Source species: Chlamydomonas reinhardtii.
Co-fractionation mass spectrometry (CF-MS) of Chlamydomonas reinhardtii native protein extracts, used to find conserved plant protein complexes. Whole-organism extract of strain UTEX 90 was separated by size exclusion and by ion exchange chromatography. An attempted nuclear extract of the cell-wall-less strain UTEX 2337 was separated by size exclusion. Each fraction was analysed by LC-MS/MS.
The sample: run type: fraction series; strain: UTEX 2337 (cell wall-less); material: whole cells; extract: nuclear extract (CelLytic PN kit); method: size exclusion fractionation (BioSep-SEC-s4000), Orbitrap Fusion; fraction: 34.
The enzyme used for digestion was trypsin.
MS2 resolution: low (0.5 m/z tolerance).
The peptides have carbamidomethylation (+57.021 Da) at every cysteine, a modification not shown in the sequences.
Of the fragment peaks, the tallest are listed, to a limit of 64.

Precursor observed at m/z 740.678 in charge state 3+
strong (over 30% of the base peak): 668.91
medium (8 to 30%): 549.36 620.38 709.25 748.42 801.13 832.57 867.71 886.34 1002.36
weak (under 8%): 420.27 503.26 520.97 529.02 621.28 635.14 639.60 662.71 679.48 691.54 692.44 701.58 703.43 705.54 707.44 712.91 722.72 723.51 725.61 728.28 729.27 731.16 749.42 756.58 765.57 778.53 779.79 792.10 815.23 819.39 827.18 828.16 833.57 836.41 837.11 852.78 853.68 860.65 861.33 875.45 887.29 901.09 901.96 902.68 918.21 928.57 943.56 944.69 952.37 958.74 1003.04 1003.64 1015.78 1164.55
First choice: ERWPGVAFLDDDAGAAESSAR
Reliability: near certain, 99%
Elemental formula: C95H142N28O34 | Explained intensity: 17% | Bonds covered: 8 of 20 | From protein: Uncharacterized protein (CHLRE_02g111800v5, A0A2K3E312) | Protein positions: 96-116 | Taxon: Chlamydomonas reinhardtii | Order not shown by the fragments: E1-A7, A13-G14, S18-R21
What each peak is: {"420.27": "y4", "549.36": "y5", "620.38": "y6", "621.28": "y6 M+1", "691.54": "y7", "692.44": "y7 M+1", "707.44": "b6-18", "712.91": "y14(2+)", "748.42": "y8 or y15(2+)", "801.13": "b15(2+)", "819.39": "y9", "943.56": "b8", "1164.55": "y12"}